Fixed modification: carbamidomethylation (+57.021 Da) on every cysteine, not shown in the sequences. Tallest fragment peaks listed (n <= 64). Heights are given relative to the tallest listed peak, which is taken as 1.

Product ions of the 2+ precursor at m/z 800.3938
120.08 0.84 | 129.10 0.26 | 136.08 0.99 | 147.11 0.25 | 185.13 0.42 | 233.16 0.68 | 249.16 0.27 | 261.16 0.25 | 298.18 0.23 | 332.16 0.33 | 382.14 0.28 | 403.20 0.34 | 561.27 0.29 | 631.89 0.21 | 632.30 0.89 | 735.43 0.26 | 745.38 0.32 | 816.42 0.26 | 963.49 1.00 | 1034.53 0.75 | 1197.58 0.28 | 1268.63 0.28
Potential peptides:
  ALM[Oxidation]AYAFALAGNQDK - very high, 99%
Elemental formula: C71H110N18O22S | Mass error: -2.0 ppm | Intensity explained: 80% | Backbone bonds with an ion: 10 of 14 | Precursor neutral mass: 1598.773 Da | Stretches of unproven order: A1-L2, G11-D14
Fragment annotation: 120.08 [Imm-F]; 129.10 [y1-H2O]; 136.08 [Imm-Y]; 147.11 [y1]; 185.13 [b2]; 332.16 [b3]; 382.14 [internal M[Oxidation]AY]; 403.20 [b4]; 561.27 [y5]; 632.30 [y6]; 745.38 [y7]; 816.42 [y8]; 963.49 [y9]; 1034.53 [y10]; 1197.58 [y11]; 1268.63 [y12]

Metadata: The protease here was trypsin. Mass spectrometer: Q Exactive Plus.